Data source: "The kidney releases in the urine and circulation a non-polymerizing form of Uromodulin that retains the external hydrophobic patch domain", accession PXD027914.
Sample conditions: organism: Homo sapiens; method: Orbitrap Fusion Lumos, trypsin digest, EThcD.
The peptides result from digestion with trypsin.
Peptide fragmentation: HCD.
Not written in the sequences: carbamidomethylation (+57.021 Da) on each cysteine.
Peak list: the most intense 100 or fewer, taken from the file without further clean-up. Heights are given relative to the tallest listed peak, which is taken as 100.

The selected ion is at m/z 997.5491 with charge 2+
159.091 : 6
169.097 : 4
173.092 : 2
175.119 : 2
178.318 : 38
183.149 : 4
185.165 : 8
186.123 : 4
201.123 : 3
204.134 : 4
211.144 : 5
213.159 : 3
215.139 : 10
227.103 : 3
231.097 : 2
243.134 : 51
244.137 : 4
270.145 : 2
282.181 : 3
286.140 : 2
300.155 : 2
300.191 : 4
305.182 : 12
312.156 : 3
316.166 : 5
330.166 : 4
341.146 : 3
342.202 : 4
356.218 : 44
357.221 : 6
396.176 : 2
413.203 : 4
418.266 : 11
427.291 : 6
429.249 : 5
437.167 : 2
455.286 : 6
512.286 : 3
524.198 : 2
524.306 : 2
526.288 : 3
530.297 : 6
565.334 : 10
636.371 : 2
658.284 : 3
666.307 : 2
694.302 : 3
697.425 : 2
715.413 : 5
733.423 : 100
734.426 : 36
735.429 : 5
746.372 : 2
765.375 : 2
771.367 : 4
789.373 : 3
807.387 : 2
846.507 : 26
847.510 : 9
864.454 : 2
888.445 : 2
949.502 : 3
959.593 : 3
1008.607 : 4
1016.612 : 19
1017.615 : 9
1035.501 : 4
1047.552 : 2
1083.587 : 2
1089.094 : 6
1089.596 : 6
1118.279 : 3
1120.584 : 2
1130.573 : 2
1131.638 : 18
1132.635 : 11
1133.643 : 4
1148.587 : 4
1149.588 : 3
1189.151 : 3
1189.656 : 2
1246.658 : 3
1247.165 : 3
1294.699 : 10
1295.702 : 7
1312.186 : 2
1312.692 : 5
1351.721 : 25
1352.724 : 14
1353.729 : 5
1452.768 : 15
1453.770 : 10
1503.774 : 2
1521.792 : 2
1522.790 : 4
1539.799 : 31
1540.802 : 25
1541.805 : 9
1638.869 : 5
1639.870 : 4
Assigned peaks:
* 204.134 = y2
* 305.182 = y3
* 418.266 = y4
* 565.334 = y5
* 636.371 = y6
* 733.423 = y7
* 846.507 = y8
* 959.593 = y9
* 1016.612 = y10
* 1131.638 = y11
* 1294.699 = y12
* 1351.721 = y13
* 1452.768 = y14
* 1539.799 = y15
* 1638.869 = y16
* 243.134 = b2
* 356.218 = b3
* 455.286 = b4
* 1035.501 = b10
* 1148.587 = b11
* 186.123 = y2-H2O
* 715.413 = y7-H2O
* 1521.792 = y15-H2O
* 524.306 = b5-H2O
* 1130.573 = b11-H2O
* 215.139 = a2
* 427.291 = a4
* 1120.584 = a11
* 169.097 = int(PA)
* 183.149 = int(IP-CO)
* 185.165 = int(LV-CO)
* 211.144 = int(IP)
* 213.159 = int(LV)
* 282.181 = int(IPA)
* 286.140 = int(DGI)
* 300.191 = int(LVS)
* 316.166 = int(PAF)
* 342.202 = int(ELV)
* 429.249 = int(IPAF)
* 437.167 = int(TGYD)
* 530.297 = int(PAFLT)
* 244.137 = b2 isotope
* 357.221 = b3 isotope
* 734.426 = y7 isotope
* 735.429 = y7 2nd isotope
* 847.510 = y8 isotope
* 1017.615 = y10 isotope
* 1132.635 = y11 isotope
* 1133.643 = y11 2nd isotope
* 1149.588 = b11 isotope
* 1295.702 = y12 isotope
* 1352.724 = y13 isotope
* 1353.729 = y13 2nd isotope
* 1453.770 = y14 isotope
* 1522.790 = y15-H2O isotope
* 1540.802 = y15 isotope
* 1541.805 = y15 2nd isotope
* 1639.870 = y16 isotope
Proposed peptides:
1) LELVSTGYDGIIPAFLTGK [0.99]
Mods: none | Error: +3.2 ppm | Intensity explained: 80% | Backbone bonds with an ion: 16 of 18 | Precursor neutral mass: 1993.084 Da